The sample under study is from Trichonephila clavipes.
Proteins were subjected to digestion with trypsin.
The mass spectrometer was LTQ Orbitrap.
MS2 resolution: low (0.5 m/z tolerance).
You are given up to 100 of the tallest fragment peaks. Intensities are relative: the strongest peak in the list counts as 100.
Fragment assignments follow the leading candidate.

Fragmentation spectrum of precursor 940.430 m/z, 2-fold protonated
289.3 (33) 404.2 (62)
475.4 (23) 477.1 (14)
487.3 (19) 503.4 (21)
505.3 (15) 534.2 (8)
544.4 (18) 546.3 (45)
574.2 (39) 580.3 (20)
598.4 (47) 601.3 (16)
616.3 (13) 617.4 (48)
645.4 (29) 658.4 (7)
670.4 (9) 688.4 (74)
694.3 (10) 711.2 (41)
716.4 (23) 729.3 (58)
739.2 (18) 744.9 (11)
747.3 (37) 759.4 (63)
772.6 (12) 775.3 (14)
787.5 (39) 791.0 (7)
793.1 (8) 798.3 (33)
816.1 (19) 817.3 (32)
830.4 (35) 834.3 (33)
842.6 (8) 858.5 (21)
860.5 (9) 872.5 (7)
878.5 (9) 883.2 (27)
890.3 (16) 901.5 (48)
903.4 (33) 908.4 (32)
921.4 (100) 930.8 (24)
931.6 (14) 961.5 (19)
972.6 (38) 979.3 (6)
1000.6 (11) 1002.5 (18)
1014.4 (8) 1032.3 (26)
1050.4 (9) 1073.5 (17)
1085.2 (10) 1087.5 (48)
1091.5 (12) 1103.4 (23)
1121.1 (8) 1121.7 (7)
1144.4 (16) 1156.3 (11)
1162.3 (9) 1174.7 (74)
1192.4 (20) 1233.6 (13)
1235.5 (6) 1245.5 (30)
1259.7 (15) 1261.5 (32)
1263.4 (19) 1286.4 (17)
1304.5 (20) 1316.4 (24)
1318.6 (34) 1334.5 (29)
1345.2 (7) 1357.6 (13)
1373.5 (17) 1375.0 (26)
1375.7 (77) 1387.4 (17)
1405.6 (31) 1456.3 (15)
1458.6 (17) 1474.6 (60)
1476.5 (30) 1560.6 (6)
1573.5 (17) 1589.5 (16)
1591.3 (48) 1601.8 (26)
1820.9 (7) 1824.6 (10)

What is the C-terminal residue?
Arginine, written R.

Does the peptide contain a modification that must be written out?
The answer is no.

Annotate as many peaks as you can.
| m/z | ion |
|---|---|
| 289.3 | y3 +GGR |
| 404.2 | y4 +D |
| 475.4 | y5 +A |
| 546.3 | y6 +A |
| 617.4 | y7 +A |
| 688.4 | y8 +A |
| 759.4 | y9 +A |
| 830.4 | y10 +A |
| 901.5 | y11 +A |
| 972.6 | y12 +A |
| 1087.5 | y13 +D |
| 544.4 | y13 2+ |
| 1174.7 | y14 +S |
| 616.3 | y15 2+ +G |
| 908.4 | b11 |
| 979.3 | b12 +A |
| 1050.4 | b13 +A |
| 1405.6 | b18 |
| 670.4 | y8-H2O |
| 574.2 | b7-H2O |
| 775.3 | b10-H2O |
| 961.5 | b12-H2O |
| 1235.5 | a16 |

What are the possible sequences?
GSYGGLGGGSDAAAAAAAADGGR (very high)

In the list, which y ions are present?
y3, y4, y5, y6, y7, y8, y9, y10, y11, y12, y13, y14 and y15.

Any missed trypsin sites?
No site was missed.

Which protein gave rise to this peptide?
Major ampullate spidroin 3B variant 2 (MaSp3B2, A0A8X7BMF5), residues 509 to 531.